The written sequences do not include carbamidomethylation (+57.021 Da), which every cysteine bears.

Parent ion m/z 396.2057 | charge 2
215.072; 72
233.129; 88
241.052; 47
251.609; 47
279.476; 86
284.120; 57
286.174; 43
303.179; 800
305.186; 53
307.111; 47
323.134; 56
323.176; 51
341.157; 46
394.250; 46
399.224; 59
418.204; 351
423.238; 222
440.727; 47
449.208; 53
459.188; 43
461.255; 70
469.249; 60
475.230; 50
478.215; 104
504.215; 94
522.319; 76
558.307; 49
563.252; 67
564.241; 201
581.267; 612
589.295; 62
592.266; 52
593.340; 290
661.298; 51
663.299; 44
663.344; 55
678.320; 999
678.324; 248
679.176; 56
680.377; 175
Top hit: LPM(ox)ESAK (likely)
Fragment annotation:
  305.186 y3
  581.267 y5
  678.320 y6
  563.252 y5-H2O
  564.241 y5-NH3
  661.298 y6-NH3

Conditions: The sample comes from Brucella abortus. Sample conditions: material: cell lysate; extract: Strep-tag affinity pull-down of MpcA (MagStrep XT beads). Enzyme used for proteolysis: trypsin. The measurements were made on timsTOF Pro.